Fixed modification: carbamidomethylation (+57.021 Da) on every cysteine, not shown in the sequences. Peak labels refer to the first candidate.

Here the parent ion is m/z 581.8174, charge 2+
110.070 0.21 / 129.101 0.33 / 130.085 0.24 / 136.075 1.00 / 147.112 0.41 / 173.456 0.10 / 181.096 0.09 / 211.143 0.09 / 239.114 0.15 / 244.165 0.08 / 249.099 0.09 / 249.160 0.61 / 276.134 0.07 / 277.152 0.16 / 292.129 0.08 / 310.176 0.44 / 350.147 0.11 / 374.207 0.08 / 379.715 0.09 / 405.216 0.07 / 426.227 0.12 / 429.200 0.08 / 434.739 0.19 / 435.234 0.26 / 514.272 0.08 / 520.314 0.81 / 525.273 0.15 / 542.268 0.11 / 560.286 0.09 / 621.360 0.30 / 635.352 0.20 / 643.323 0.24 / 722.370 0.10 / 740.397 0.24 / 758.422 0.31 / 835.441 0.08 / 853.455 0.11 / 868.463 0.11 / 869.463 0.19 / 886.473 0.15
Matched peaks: 147.112 -> y_1 | 310.176 -> y_2 | 520.314 -> y_4 | 621.360 -> y_5 | 758.422 -> y_6 | 379.715 -> y_6 2+ | 886.473 -> y_7 | 525.273 -> y_8 2+ | 277.152 -> b_2 | 405.216 -> b_3 | 542.268 -> b_4 | 643.323 -> b_5 | 853.455 -> b_7 | 129.101 -> y_1-H2O | 130.085 -> y_1-NH3 | 740.397 -> y_6-H2O | 868.463 -> y_7-H2O | 869.463 -> y_7-NH3 | 434.739 -> y_7-H2O 2+ | 435.234 -> y_7-NH3 2+ | 722.370 -> b_6-H2O | 835.441 -> b_7-H2O | 249.160 -> a_2 | 211.143 -> int PL | 239.114 -> int HT | 292.129 -> int YQ | 374.207 -> int PLY | 110.070 -> immonium H | 136.075 -> immonium Y
Match: LYQHTPLYK
Posterior probability: 50%
Next best: IYQHTPLYK 50%
Measured neutral mass: 1161.620 Da

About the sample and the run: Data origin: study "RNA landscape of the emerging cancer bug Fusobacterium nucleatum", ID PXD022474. The sample comes from Fusobacterium nucleatum subsp. nucleatum ATCC 23726. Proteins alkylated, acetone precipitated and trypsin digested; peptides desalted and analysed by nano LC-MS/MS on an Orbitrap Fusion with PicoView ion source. Conditions of this sample: strain: ATCC 23726. Digestion: trypsin. Spectra from Orbitrap Fusion, fragmentation method HCD.